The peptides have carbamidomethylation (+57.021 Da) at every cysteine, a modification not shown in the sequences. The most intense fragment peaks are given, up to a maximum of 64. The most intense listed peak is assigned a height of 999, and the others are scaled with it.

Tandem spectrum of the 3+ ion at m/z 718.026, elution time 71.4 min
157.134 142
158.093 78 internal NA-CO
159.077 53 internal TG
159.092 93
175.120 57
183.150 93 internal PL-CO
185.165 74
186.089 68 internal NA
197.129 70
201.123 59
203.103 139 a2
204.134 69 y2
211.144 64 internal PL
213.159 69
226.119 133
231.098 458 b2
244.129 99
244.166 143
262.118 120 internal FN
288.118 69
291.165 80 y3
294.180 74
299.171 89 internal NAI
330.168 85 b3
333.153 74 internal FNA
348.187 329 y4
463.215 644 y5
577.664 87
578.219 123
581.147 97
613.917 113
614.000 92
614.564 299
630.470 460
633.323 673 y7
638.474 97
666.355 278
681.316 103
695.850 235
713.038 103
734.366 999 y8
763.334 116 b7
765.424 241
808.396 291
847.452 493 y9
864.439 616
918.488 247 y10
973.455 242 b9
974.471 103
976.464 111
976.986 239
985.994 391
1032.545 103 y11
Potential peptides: {"TEVNGFDPLFNAITGLN(deam)GSGK": "99%"}
PTMs: deamidation on N17; Formula: C95H146N24O33; Intensity explained: 51%; Bond coverage: 13 of 20; From protein: Structural maintenance of chromosomes protein 2 (SMC2, O95347); Residues: 18-38; Order not fixed by the main ion series: T1-E2, N4-D7, P8-L9, G15-L16, G20-K21

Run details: The biological source of the sample is Homo sapiens. Sample conditions: strain: HEK293T; material: cells; treatment: paclitaxel (mitotic arrest); time: mitosis; medium: DMEM with 10% fetal bovine serum; extract: anti-FLAG immunoprecipitation, in-gel digest. Protease: trypsin. Recorded with HCD fragmentation (instrument: Q Exactive HF).